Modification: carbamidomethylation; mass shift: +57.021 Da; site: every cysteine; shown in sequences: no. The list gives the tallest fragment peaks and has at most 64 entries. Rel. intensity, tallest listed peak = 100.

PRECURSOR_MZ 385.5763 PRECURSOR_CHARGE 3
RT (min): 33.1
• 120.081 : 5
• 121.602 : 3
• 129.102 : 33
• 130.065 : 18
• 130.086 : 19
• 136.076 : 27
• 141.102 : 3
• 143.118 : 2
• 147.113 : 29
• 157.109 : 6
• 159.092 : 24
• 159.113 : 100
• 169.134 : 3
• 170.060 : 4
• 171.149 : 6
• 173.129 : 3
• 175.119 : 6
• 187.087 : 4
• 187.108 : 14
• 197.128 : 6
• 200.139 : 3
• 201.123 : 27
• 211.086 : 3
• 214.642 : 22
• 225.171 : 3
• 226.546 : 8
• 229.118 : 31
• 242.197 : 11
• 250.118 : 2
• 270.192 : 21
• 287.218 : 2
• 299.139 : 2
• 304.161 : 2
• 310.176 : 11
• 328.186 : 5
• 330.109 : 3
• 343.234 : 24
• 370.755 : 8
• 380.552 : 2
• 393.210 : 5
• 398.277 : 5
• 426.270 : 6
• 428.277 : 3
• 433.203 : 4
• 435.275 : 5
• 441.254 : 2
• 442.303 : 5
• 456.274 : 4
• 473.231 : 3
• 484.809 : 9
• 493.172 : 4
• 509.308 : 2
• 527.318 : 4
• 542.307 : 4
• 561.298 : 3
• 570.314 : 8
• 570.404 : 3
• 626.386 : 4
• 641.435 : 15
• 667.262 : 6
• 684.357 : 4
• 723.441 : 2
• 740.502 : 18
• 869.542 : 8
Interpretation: SVVEVAKVPVK (high, 99%)
Calculated mass: 1153.7071 Da
Matched intensity: 60%
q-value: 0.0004
Measured neutral mass: 1153.707 Da
Order taken from the database: S1-V2, P9-V10
Peak assignments:
• 120.081 : 5 [?]
• 121.602 : 3 [?]
• 129.102 : 33 [y1-H2O]
• 130.065 : 18 [?]
• 130.086 : 19 [y1-NH3]
• 136.076 : 27 [?]
• 141.102 : 3 [?]
• 143.118 : 2 [?]
• 147.113 : 29 [y1]
• 157.109 : 6 [?]
• 159.092 : 24 [?]
• 159.113 : 100 [a2]
• 169.134 : 3 [internal-VP-CO]
• 170.060 : 4 [?]
• 171.149 : 6 [?]
• 173.129 : 3 [?]
• 175.119 : 6 [?]
• 187.087 : 4 [?]
• 187.108 : 14 [b2]
• 197.128 : 6 [internal-VP]
• 200.139 : 3 [internal-AK]
• 201.123 : 27 [internal-VE-CO]
• 211.086 : 3 [?]
• 214.642 : 22 [?]
• 225.171 : 3 [?]
• 226.546 : 8 [?]
• 229.118 : 31 [internal-VE]
• 242.197 : 11 [?]
• 250.118 : 2 [?]
• 270.192 : 21 [?]
• 287.218 : 2 [?]
• 299.139 : 2 [?]
• 304.161 : 2 [?]
• 310.176 : 11 [internal-VVE-H2O]
• 328.186 : 5 [internal-VVE]
• 330.109 : 3 [?]
• 343.234 : 24 [y3]
• 370.755 : 8 [y7 2+]
• 380.552 : 2 [?]
• 393.210 : 5 [?]
• 398.277 : 5 [internal-VAKV]
• 426.270 : 6 [y8-H2O 2+]
• 428.277 : 3 [?]
• 433.203 : 4 [?]
• 435.275 : 5 [y8 2+]
• 441.254 : 2 [?]
• 442.303 : 5 [y4]
• 456.274 : 4 [?]
• 473.231 : 3 [?]
• 484.809 : 9 [y9 2+]
• 493.172 : 4 [?]
• 509.308 : 2 [?]
• 527.318 : 4 [?]
• 542.307 : 4 [?]
• 561.298 : 3 [?]
• 570.314 : 8 [?]
• 570.404 : 3 [y5]
• 626.386 : 4 [?]
• 641.435 : 15 [y6]
• 667.262 : 6 [?]
• 684.357 : 4 [?]
• 723.441 : 2 [?]
• 740.502 : 18 [y7]
• 869.542 : 8 [y8]

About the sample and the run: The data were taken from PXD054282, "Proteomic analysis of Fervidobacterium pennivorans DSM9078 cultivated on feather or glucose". The sample derives from Fervidobacterium pennivorans DSM 9078. Experimental condition: strain: DSM 9078; genome: CP003260. Proteins were cut into peptides with trypsin. Spectra from Orbitrap Exploris 480.